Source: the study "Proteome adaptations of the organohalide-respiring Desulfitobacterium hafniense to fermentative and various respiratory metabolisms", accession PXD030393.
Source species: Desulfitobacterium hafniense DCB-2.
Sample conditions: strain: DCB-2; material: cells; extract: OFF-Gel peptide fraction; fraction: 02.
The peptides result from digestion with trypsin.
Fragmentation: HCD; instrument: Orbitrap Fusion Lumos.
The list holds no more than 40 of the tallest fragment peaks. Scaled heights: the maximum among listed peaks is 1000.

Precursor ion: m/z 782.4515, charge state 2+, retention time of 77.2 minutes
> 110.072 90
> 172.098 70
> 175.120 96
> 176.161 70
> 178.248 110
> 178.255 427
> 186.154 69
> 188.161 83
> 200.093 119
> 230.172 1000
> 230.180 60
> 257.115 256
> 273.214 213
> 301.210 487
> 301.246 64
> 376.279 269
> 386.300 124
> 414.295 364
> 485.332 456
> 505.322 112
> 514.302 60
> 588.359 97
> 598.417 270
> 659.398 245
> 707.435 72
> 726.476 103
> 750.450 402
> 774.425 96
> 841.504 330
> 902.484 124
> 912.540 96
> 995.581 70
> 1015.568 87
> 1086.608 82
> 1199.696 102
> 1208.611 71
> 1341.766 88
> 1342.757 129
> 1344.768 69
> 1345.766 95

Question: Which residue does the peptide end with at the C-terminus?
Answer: K (lysine).

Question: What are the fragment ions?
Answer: 230.172 is cleaved tag; 273.214 is a1; 301.210 is b1; 376.279 is y1; 386.300 is a2; 414.295 is b2; 485.332 is b3; 505.322 is y2; 588.359 is y3-CH4SO; 598.417 is b4; 659.398 is y4-CH4SO; 726.476 is b5; 750.450 is p-CH4SO(2+); 774.425 is y5-CH4SO; 841.504 is b6; 902.484 is y6-CH4SO; 912.540 is b7; 995.581 is b8-CH4SO; 1015.568 is y7-CH4SO; 1086.608 is y8-CH4SO; 1199.696 is y9-CH4SO

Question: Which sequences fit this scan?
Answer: [TMT6plex]-ALALQDAM[Oxidation]EK[TMT6plex] (very high)

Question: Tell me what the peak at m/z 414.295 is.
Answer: The peak at m/z 414.295 is the ion b2, which here means the first 2 residues (AL), charge 1+.

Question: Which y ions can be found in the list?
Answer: y1 and y2.

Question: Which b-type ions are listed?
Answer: b1, b2, b3, b4, b5, b6 and b7.

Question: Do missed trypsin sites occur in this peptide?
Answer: Zero missed sites.